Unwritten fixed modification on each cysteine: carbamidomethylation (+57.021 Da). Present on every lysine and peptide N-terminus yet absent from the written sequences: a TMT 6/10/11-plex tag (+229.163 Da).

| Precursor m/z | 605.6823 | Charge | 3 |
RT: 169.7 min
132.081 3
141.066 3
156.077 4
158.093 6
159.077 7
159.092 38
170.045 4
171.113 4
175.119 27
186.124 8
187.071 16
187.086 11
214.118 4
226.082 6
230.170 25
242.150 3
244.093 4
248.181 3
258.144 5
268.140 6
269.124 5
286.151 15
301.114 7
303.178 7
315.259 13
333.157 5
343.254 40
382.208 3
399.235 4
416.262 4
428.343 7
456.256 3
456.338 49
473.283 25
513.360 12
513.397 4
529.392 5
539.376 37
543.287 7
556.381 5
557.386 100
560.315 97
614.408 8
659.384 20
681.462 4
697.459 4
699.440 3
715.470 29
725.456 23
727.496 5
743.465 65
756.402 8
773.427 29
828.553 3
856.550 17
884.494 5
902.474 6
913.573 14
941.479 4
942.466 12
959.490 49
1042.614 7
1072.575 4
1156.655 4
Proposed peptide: LITWIGENVSGLQR
Reliability: 99%
Mods: only the fixed ones
Chemical formula: C79[13C]4H136N21[15N]O23
Calculated mass: 1814.0253 Da
Matched intensity: 90%
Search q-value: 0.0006
Taxon: Homo sapiens
Interpreted peaks: 557.386 = b3 | 560.315 = y5 | 743.465 = b4 | 456.338 = b2 | 959.490 = y9 | 343.254 = b1 | 159.092 = imm W | 539.376 = b3-H2O | 715.470 = a4 | 773.427 = y7 | 175.119 = y1 | 473.283 = y4 | 230.170 = intact tag | 725.456 = b4-H2O | 659.384 = y6 | 856.550 = b5 | 187.071 = int(GE) | 286.151 = y2-NH3 | 913.573 = b6 | 315.259 = a1 | 942.466 = y9-NH3 | 756.402 = y7-NH3 | 186.124 = int(NV-CO) | 1042.614 = b7 | 428.343 = a2 | 301.114 = int(GEN) | 303.178 = y2 | 159.077 = int(GE-CO) | 543.287 = y5-NH3 | 902.474 = y8 | 226.082 = int(EN-H2O) | 158.093 = y1-NH3 | 529.392 = a3 | 258.144 = int(SGL) | 416.262 = y3 | 1072.575 = y10 | 1156.655 = b8 | 171.113 = int(IG) | 399.235 = y3-NH3 | 941.479 = y9-H2O | 214.118 = int(NV) | 244.093 = int(EN) | 242.150 = int(LQ) | 456.256 = y4-NH3 | 828.553 = a5

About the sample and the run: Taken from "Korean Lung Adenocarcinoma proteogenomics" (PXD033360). Sample source (organism): Homo sapiens. Conditions of this sample: material: lung tissue; clinical group: never-smoker lung adenocarcinoma without EGFR or ALK alteration; extract: tryptic peptides, high-pH reversed-phase fraction, global proteome; fraction: 3. Digestion: trypsin. MS/MS on Q Exactive, fragmentation by HCD.